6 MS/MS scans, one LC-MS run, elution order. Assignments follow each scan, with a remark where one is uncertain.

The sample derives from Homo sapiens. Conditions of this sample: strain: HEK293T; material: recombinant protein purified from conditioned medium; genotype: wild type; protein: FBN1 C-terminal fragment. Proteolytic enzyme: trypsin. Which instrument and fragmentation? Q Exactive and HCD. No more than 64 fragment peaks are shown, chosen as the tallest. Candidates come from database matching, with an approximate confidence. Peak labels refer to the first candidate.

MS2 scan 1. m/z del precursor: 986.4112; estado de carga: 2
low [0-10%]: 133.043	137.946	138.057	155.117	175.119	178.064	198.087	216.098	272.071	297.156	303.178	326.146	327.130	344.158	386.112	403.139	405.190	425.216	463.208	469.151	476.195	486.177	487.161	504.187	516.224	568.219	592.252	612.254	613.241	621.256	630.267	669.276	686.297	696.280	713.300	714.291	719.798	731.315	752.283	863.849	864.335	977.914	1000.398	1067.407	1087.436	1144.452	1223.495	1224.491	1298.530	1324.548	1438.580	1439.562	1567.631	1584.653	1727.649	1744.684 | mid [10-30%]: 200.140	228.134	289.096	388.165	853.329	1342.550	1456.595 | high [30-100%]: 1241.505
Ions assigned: immonium C(cam) (133.043), y1 (175.119), NT-H2O internal (198.087), a2 (200.140), NT internal (216.098), b2 (228.134), C[+57.0215]Q internal (289.096), y2 (303.178), QNT-H2O internal (326.146), QNT internal (344.158), b3 (388.165), C[+57.0215]QN internal (403.139), y3 (463.208), C[+57.0215]QNT internal (504.187), b4 (516.224), y4 (592.252), b5-H2O (612.254), b5-NH3 (613.241), y10++ (621.256), b5 (630.267), b6-H2O (713.300), b6-NH3 (714.291), y12-H2O++ (719.798), b6 (731.315), y5 (752.283), y6 (853.329), y14-H2O++ (863.849), y14-NH3++ (864.335), y7 (1000.398), y8 (1087.436), y9 (1144.452), y10-H2O (1223.495), y10-H2O 13C (1224.491), y10 (1241.505), y11-H2O (1324.548), y11 (1342.550), y12-H2O (1438.580), y12-NH3 (1439.562), y12 (1456.595), y13-NH3 (1567.631), y13 (1584.653), y14-NH3 (1727.649), y14 (1744.684)
Best match: [+57.0215]-GIC[+57.0215]QNTPGSFTC[+57.0215]EC[+57.0215]QR
Conf.: possible
Competing matches: none

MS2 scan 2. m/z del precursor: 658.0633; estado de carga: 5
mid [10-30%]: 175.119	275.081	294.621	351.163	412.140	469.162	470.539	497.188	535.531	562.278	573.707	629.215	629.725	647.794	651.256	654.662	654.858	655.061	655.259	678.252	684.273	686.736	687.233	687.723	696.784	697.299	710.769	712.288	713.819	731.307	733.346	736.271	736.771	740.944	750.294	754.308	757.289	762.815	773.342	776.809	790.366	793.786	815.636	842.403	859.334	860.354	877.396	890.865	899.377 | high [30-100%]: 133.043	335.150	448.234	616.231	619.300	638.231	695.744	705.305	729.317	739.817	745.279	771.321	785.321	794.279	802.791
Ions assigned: a1 (133.043), y1 (175.119), b2 (275.081), y2 (335.150), b3 (412.140), y3 (448.234), b4 (469.162), b12+++ (470.539), y4 (562.278), b5 (616.231), y5 (619.300), y11++ (638.231), b11++ (647.794), prec-NH3^5 (654.662), prec-NH3^5 13C (654.858), prec-NH3^5 13C2 (655.061), prec-NH3^5 13C3 (655.259), y12-H2O++ (686.736), y12-NH3++ (687.233), y12++ (695.744), b12++ (705.305), b6-NH3 (712.288), b6 (729.317), y6 (733.346), y13-H2O++ (736.271), y13-NH3++ (736.771), y13++ (745.279), y7-NH3 (773.342), b13-NH3++ (776.809), b13++ (785.321), y7 (790.366), y14-H2O++ (793.786), y14-NH3++ (794.279), y14++ (802.791), y21+++ (815.636), b7 (842.403), y15++ (859.334), y8 (877.396), b15-NH3++ (890.865), b15++ (899.377)
Best match: C[+57.0215]NHGFILSHNNDC[+57.0215]IDVDEC[+57.0215]ASGNGNLC[+57.0215]R + a calcium ion in place of two protons (+37.947 Da) (site open)
Conf.: probable
Competing matches: none
Organism: Homo sapiens

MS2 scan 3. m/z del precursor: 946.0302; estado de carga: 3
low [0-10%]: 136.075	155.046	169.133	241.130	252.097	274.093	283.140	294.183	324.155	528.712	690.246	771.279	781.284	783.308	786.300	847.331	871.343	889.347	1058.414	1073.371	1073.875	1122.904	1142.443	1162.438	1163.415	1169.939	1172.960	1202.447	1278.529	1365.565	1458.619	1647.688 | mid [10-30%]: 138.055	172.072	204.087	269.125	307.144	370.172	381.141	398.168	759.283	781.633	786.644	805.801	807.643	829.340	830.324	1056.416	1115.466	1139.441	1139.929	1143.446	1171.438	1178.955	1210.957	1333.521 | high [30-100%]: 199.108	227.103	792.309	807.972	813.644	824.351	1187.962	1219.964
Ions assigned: immonium Y (136.075), b2-NH3 (155.046), b2 (172.072), a3 (241.130), b3-NH3 (252.097), b3 (269.125), PPV internal (294.183), y2 (307.144), PEP internal (324.155), a4 (370.172), b4-NH3 (381.141), b4 (398.168), y8++ (528.712), y5 (759.283), y13++ (805.801), y6 (830.324), y8 (1056.416), y18++ (1073.371), y18++ 13C (1073.875), y19++ (1122.904), y20-CH4SO++ (1139.441), y9 (1143.446), y20-H2O++ (1162.438), y20++ (1171.438), y21-CH4SO++ (1187.962), y21-H2O++ (1210.957), y21++ (1219.964)
Best match: GNPEPPVSGEM[+15.9949]DDNSLSPEAC[+57.0215]YEC[+57.0215]K with a calcium ion in place of two protons (+37.947 Da); the site is not settled
Conf.: probable
Competing matches: none
Organism: Homo sapiens

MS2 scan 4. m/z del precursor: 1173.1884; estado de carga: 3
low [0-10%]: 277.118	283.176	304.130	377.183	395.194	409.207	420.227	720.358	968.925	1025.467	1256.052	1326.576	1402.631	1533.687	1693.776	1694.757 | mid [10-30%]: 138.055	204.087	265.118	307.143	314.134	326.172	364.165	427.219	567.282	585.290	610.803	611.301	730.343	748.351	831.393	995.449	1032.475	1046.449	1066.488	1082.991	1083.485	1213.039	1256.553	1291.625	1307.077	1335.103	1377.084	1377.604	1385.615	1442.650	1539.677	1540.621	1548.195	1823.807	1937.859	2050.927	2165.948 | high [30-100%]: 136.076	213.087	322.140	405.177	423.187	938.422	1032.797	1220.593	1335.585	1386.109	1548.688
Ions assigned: immonium Y (136.076), PD internal (213.087), YT internal (265.118), PK[+57.0215] internal (283.176), b3-H2O (304.130), y2 (307.143), TPD internal (314.134), b3 (322.140), PDI internal (326.172), a4 (395.194), b4-H2O (405.177), y3 (420.227), b4 (423.187), TPDI internal (427.219), PDITGT internal (585.290), y9++ (610.803), y9++ 13C (611.301), a7 (720.358), b7-H2O (730.343), b7 (748.351), b8-H2O (831.393), y7 (938.422), y15++ (968.925), y16++ (1025.467), y17++ (1082.991), y17++ 13C (1083.485), y9 (1220.593), y20++ (1256.052), y20++ 13C (1256.553), y10 (1291.625), y22-NH3++ (1326.576), b13-H2O (1335.585), y23-NH3++ (1377.084), y23++ (1385.615), y23++ 13C (1386.109), y26-NH3++ (1539.677), y26++ (1548.195), y26++ 13C (1548.688), y13 (1693.776)
Best match: TGYTPDITGTSC[+57.0215]VDLNEC[+57.0215]NQAPK[+57.0215]PC[+57.0215]NFIC[+57.0215]K
Conf.: possible
Competing matches: none

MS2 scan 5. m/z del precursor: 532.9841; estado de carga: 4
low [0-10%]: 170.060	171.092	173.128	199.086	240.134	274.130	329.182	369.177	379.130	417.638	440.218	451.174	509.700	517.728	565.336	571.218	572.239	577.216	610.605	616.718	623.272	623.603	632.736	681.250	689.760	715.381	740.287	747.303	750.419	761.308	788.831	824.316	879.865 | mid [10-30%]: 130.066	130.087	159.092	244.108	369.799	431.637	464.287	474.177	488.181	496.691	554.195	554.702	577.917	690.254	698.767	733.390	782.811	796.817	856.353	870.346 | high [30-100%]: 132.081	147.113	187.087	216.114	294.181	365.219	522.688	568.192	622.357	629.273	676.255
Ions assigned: y1-NH3 (130.087), y1 (147.113), immonium W (159.092), a2 (216.114), b2 (244.108), y2 (294.181), GTVA internal (329.182), y3 (365.219), b7++ (431.637), y4 (464.287), b8++ (488.181), y5 (565.336), b9++ (568.192), y14+++ (577.917), b10++ (616.718), y6 (622.357), y16+++ (629.273), b11-H2O++ (681.250), b11++ (690.254), y7-NH3 (733.390), y7 (750.419), y13-H2O++ (788.831), b14-H2O++ (824.316)
Best match: GWGPHC[+57.0215]EIC[+57.0215]PFQGTVAFK, carrying a potassium ion in place of a proton (+37.956 Da) at an undetermined site
Conf.: probable
Competing matches: none
Organism: Homo sapiens

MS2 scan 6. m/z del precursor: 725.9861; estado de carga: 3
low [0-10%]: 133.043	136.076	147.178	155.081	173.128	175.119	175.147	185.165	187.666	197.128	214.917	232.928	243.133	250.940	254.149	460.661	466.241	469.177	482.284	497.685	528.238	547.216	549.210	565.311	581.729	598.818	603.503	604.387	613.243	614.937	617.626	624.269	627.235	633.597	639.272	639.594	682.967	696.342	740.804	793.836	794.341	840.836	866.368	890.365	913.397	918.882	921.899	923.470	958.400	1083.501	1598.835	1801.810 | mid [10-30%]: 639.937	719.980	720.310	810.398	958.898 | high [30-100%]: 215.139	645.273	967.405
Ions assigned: immonium C(cam) (133.043), PG internal (155.081), y1 (175.119), a2 (215.139), b2 (243.133), PGV internal (254.149), y4 (466.241), y5 (565.311), y17+++ (645.273), y18+++ (682.967), y6 (696.342), prec-H2O+++ (719.980), prec-NH3+++ (720.310), y7 (810.398), y14++ (840.836), y15++ (890.365), y16++ (918.882), y8 (923.470), y17-H2O++ (958.400), y17-NH3++ (958.898), y17++ (967.405), y9 (1083.501)
Best match: EIPGVC[+57.0215]ENGVC[+57.0215]INMVGSFR + a potassium ion in place of a proton (+37.956 Da) (site open)
Conf.: probable
Competing matches: none
Organism: Homo sapiens